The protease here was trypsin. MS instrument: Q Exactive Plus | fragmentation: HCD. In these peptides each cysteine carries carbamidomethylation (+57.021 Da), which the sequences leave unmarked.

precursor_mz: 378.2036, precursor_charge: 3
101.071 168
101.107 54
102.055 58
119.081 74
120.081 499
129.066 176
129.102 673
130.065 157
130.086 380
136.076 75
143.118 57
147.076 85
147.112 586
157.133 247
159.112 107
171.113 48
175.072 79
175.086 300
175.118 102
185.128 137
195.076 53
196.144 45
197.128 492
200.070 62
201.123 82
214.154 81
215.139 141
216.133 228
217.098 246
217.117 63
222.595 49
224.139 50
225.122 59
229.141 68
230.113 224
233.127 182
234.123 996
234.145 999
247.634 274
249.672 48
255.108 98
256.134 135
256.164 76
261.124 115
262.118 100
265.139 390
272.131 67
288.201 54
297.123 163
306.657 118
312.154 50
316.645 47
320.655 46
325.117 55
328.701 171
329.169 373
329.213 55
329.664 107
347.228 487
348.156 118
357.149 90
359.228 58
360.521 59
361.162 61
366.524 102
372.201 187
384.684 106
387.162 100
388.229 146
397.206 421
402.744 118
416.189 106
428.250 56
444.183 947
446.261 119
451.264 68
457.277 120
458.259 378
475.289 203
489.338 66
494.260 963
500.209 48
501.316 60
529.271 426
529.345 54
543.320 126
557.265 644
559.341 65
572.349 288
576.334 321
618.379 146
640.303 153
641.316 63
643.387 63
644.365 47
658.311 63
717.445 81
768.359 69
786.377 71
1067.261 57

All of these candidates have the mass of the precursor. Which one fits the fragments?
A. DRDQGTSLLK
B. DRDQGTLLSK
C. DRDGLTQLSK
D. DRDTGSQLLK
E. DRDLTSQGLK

C. Match counts for b and y ions: 4 for A, 7 for B, 12 for C, 3 for D and 4 for E.

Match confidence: confident
Matched peaks: 101.07 [imm(Q)], 101.11 [imm(K)], 129.10 [y1-H2O], 130.09 [y1-NH3], 147.11 [y1], 216.13 [y2-H2O], 217.12 [y2-NH3], 222.60 [b4++], 229.14 [y4-H2O++], 234.15 [y2], 255.11 [b2-NH3], 320.66 [b6-H2O++], 329.66 [b6++], 347.23 [y3], 372.20 [precursor-H2O+++], 384.68 [b7-H2O++], 387.16 [b3], 416.19 [a4], 444.18 [b4], 457.28 [y4-H2O], 458.26 [y4-NH3], 475.29 [y4], 529.27 [a5], 557.27 [b5], 576.33 [y5], 640.30 [b6-H2O], 658.31 [b6], 768.36 [b7-H2O], 786.38 [b7]